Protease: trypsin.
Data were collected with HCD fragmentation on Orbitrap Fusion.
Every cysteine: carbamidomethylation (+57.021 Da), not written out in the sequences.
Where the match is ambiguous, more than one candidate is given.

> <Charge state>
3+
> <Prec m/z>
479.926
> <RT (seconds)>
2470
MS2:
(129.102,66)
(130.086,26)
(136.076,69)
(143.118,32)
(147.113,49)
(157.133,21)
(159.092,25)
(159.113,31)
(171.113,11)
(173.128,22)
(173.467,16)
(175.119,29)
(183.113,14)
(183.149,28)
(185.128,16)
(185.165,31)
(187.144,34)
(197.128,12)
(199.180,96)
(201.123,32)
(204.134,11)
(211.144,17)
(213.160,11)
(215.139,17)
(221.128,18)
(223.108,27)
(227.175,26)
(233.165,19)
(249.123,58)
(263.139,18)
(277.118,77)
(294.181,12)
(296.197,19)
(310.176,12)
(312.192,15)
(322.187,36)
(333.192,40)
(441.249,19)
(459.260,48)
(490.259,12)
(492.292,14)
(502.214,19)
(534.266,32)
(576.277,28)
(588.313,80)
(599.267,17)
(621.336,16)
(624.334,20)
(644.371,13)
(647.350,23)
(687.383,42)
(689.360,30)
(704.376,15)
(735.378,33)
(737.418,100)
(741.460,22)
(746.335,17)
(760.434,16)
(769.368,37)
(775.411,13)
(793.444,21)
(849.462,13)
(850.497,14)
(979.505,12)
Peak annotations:
- 147.11: y1
- 769.37: y6
- 979.51: y8
- 490.26: y8++
- 211.14: b2
- 312.19: b3
- 459.26: b4
- 129.10: y1-H2O
- 130.09: y1-NH3
- 294.18: b3-H2O
- 441.25: b4-H2O
- 183.15: a2
- 136.08: Imm-Y
First choice: PLTFPLSDEYKK
Probability correct: 85%
Mods: none
Calculated monoisotopic mass: 1436.7551 Da
Explained intensity: 22%
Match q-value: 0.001
Observed mass: 1436.756 Da
Residues the ladder does not order: P1-L2, P5-L6, S7-K11